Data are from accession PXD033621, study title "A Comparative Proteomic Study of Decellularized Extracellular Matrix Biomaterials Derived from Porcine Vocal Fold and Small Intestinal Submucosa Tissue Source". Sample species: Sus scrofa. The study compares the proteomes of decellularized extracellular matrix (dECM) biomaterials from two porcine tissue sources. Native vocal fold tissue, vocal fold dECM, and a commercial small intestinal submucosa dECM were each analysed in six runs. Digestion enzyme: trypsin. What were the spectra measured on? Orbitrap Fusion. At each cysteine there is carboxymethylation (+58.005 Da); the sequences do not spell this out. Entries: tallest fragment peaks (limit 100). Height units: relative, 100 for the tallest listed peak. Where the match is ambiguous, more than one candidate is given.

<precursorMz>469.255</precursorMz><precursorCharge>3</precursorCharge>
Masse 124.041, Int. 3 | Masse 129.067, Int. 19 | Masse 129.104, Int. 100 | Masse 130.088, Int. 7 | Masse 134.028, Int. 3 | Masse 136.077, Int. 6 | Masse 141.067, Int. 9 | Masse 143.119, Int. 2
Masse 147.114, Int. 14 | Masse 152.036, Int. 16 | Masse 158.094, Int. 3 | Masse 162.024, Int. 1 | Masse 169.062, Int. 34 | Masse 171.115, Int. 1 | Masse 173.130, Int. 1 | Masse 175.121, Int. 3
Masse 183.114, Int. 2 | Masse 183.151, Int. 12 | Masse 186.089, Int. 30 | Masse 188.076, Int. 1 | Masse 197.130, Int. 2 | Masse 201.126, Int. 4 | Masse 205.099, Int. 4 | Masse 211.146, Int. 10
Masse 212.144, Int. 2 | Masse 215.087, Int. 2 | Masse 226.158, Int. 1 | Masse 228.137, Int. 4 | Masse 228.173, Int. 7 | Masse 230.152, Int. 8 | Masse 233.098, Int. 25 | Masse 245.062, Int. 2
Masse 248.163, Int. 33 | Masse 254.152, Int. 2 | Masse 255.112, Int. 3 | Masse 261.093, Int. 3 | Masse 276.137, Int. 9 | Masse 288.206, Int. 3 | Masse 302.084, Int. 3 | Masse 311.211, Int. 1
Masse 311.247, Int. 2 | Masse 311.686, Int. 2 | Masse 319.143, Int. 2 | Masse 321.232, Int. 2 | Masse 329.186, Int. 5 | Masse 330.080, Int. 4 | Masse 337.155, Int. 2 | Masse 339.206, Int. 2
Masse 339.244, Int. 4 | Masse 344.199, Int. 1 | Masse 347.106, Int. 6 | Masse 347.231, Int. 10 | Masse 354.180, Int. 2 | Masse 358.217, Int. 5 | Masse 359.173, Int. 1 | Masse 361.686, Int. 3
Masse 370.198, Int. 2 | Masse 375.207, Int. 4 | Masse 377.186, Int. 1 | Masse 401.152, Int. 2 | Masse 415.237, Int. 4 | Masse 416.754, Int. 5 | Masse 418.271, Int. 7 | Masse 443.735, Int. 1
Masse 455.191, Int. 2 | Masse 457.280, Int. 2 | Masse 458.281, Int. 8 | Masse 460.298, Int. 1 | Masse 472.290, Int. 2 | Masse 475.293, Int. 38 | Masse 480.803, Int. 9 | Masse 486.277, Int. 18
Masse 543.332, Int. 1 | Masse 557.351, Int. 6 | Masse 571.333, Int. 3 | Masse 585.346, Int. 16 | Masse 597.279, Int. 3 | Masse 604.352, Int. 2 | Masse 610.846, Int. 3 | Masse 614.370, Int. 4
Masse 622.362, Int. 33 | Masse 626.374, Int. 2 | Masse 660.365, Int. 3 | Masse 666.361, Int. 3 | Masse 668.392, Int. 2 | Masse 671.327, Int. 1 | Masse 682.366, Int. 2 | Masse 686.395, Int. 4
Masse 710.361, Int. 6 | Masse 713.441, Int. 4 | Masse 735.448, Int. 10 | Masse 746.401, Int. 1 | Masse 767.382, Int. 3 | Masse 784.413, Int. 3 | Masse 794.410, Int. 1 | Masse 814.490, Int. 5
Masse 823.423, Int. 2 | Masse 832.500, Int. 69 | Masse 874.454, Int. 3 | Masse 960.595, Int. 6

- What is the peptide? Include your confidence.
  1. GQCVKPLFGAVTK	99%

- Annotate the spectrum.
  147.114 (y1), 248.163 (y2), 347.231 (y3), 418.271 (y4), 475.293 (y5), 622.362 (y6), 311.686 (y6 2+), 735.448 (y7), 832.500 (y8), 416.754 (y8 2+), 960.595 (y9), 480.803 (y9 2+), 610.846 (y11 2+), 186.089 (b2), 347.106 (b3), 671.327 (b6), 784.413 (b7), 129.104 (y1-H2O), 130.088 (y1-NH3), 230.152 (y2-H2O), 201.126 (y4-NH3 2+), 457.280 (y5-H2O), 604.352 (y6-H2O), 814.490 (y8-H2O), 472.290 (y9-NH3 2+), 666.361 (y12-NH3 2+), 169.062 (b2-NH3), 330.080 (b3-NH3), 767.382 (b7-NH3), 158.094 (a2), 129.067 (GA internal), 143.119 (AV-CO internal), 171.115 (AV internal), 183.151 (PL-CO internal), 205.099 (FG internal), 211.146 (PL internal), 226.158 (KP internal), 228.137 (GAV internal), 228.173 (VK internal), 233.098 (CV-CO internal), 261.093 (CV internal), 276.137 (FGA internal), 329.186 (GAVT internal), 339.244 (KPL internal), 358.217 (PLF internal), 375.207 (FGAV internal), 415.237 (PLFG internal), 486.277 (PLFGA internal), 585.346 (PLFGAV internal)